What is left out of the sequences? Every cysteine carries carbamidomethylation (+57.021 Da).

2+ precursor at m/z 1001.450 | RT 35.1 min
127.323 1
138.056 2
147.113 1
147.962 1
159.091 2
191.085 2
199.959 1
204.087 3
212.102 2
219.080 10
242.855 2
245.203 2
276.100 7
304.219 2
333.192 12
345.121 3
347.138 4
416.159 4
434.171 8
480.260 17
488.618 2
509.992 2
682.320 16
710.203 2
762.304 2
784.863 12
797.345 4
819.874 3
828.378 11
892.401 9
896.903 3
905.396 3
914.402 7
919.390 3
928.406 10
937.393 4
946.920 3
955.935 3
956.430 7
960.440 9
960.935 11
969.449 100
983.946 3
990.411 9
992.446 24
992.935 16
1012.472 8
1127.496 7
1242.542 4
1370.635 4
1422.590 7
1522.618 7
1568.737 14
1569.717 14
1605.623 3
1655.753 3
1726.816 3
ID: M[+15.9949]AGASPTKDDSKDSDFWK
Probability: 0.99
Chemical formula: C85H128N22O32S; Intensity explained: 76%; Source protein: Protein OS-9 (OS9, Q13438); Species: Homo sapiens; Observed mass: 2000.885 Da
Peak labels:
y1	147.113
y2	333.192
y3	480.260
y5	682.320
y6	797.345
y8	1012.472
y9	1127.496
y10	1242.542
y11	1370.635
y13	1568.737
y13 2+	784.863
y14	1655.753
y14 2+	828.378
y15	1726.816
y16 2+	892.401
b2	219.080
b3	276.100
b4	347.138
b5	434.171
b10	990.411
b15	1522.618
b17 2+	928.406
y14-NH3 2+	819.874
b3-CH4SO	212.102
b5-H2O	416.159
b17-H2O 2+	919.390
a2	191.085
parent-CH4SO 2+	969.449
parent-H2O 2+	992.446
parent-NH3 2+	992.935
imm(W)	159.091

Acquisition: The sample was sourced from Homo sapiens. The protein sample was treated with trypsin for digestion. The method of fragmentation was HCD.